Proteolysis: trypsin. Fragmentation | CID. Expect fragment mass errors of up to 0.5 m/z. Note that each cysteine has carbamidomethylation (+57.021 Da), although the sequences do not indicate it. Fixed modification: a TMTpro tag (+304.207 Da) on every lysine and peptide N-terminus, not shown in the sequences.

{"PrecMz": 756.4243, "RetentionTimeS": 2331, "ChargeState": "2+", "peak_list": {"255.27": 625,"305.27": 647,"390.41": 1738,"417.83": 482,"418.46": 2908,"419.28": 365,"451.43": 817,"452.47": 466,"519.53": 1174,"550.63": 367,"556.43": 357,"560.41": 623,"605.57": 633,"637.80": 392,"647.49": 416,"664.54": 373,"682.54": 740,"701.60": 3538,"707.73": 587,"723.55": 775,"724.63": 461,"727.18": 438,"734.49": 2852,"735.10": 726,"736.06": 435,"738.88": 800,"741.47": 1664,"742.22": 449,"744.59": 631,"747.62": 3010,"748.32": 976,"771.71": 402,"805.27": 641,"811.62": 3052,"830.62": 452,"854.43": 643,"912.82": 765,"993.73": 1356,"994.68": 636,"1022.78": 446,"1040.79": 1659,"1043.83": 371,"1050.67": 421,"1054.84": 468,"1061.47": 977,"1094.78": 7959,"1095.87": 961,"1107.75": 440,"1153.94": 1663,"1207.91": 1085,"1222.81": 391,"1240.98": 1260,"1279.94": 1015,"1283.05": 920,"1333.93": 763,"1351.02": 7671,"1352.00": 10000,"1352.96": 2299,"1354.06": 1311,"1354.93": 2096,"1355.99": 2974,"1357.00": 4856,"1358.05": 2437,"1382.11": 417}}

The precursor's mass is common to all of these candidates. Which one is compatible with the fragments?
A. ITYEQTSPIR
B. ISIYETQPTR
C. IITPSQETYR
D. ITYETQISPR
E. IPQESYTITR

D
In terms of matched b and y ions, the counts are 9 for A, 2 for B, 2 for C, 12 for D and 3 for E.

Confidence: confident
Fragment annotation: y2-17 = 255.27; a1 = 390.41; b1 = 418.46; b1 iso1 = 419.28; b2 = 519.53; b3-18 = 664.54; b3 = 682.54; y6 = 701.60; prec-18^2+ = 747.62; b4 = 811.62; y7 = 830.62; b5 = 912.82; y8 = 993.73; y8 iso1 = 994.68; b6-18 = 1022.78; b6 = 1040.79; y9 = 1094.78; y9 iso1 = 1095.87; b7 = 1153.94; b8-18 = 1222.81; b8 = 1240.98